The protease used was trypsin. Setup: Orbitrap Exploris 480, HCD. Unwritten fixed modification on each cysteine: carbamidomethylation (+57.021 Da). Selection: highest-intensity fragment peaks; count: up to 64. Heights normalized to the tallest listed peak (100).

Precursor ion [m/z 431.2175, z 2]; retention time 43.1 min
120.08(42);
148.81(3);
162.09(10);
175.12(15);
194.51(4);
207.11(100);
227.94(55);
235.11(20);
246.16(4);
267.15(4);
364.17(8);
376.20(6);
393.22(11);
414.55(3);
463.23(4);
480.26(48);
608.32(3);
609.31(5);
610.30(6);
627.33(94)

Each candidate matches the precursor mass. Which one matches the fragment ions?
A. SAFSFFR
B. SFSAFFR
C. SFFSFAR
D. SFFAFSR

C
Per candidate, the matched b and y ions number 1 for A, 3 for B, 6 for C and 4 for D.

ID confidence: 99%
Ions assigned:
imm. F 120.08
y1+ 175.12
a2+ 207.11
b2+ 235.11
y2+ 246.16
b3-H2O+ 364.17
y3-NH3+ 376.20
y3+ 393.22
y4-NH3+ 463.23
y4+ 480.26
y5-H2O+ 609.31
y5-NH3+ 610.30
y5+ 627.33